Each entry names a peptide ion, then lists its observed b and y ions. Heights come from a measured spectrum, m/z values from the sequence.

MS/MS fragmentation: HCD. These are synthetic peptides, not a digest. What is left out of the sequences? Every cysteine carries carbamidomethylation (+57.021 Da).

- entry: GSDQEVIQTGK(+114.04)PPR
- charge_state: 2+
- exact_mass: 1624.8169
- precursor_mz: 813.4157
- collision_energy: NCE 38
* 145.061 : 3 (b2)
* 175.119 : 19 (y1)
* 260.088 : 7 (b3)
* 272.172 : 7 (y2)
* 369.224 : 73 (y3)
* 388.146 : 9 (b4)
* 517.189 : 14 (b5)
* 611.362 : 8 (y4)
* 616.257 : 8 (b6)
* 668.384 : 40 (y5)
* 729.341 : 1 (b7)
* 769.432 : 51 (y6)
* 897.490 : 80 (y7)
* 1010.574 : 100 (y8)
* 1109.643 : 47 (y9)
* 1238.685 : 18 (y10)

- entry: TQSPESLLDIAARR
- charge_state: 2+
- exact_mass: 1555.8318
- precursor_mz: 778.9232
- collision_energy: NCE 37
* 175.119 : 91 (y1)
* 230.114 : 100 (b2)
* 317.146 : 28 (b3)
* 402.257 : 5 (y3)
* 473.294 : 10 (y4)
* 507.806 : 40 (y9(2+))
* 543.241 : 5 (b5)
* 586.378 : 75 (y5)
* 620.854 : 56 (y11(2+))
* 664.370 : 38 (y12(2+))
* 701.405 : 13 (y6)
* 728.399 : 5 (y13(2+))
* 814.489 : 9 (y7)
* 1014.605 : 10 (y9)
* 1143.648 : 5 (y10)
* 1240.701 : 19 (y11)
* 1327.733 : 13 (y12)
* 1382.727 : 8 (b13)

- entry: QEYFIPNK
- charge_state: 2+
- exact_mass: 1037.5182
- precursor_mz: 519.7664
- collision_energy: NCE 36
* 147.113 : 10 (y1)
* 258.108 : 7 (b2)
* 261.156 : 28 (y2)
* 358.208 : 100 (y3)
* 421.172 : 4 (b3)
* 471.293 : 16 (y4)
* 618.361 : 5 (y5)
* 781.424 : 5 (y6)

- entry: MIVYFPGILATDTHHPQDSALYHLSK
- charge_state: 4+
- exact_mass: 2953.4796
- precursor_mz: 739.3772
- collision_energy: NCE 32
* 147.113 : 3 (y1)
* 234.145 : 12 (y2)
* 245.132 : 100 (b2)
* 344.200 : 21 (b3)
* 347.229 : 12 (y3)
* 484.288 : 17 (y4)
* 507.264 : 5 (b4)
* 617.299 : 2 (y16(3+))
* 629.825 : 18 (y11(2+))
* 640.978 : 2 (y17(3+))
* 647.351 : 13 (y5)
* 654.332 : 7 (b5)
* 678.673 : 3 (y18(3+))
* 698.354 : 10 (y12(2+))
* 716.367 : 2 (y19(3+))
* 735.375 : 3 (y20(3+))
* 760.435 : 5 (y6)
* 766.884 : 6 (y13(2+))
* 767.726 : 79 (y21(3+))
* 808.406 : 6 (b7)
* 816.748 : 24 (y22(3+))
* 817.408 : 35 (y14(2+))
* 831.472 : 2 (y7)
* 874.921 : 10 (y15(2+))
* 918.504 : 16 (y8)
* 921.490 : 4 (b8)
* 925.445 : 32 (y16(2+))
* 960.964 : 51 (y17(2+))
* 1017.506 : 50 (y18(2+))
* 1018.999 : 6 (b18(2+))
* 1033.531 : 5 (y9)
* 1074.048 : 6 (y19(2+))
* 1102.558 : 21 (y20(2+))
* 1151.085 : 66 (y21(2+))
* 1161.590 : 3 (y10)
* 1224.619 : 7 (y22(2+))
* 1258.643 : 44 (y11)
* 1306.151 : 2 (y23(2+))
* 1395.702 : 8 (y12)
* 1633.808 : 1 (y14)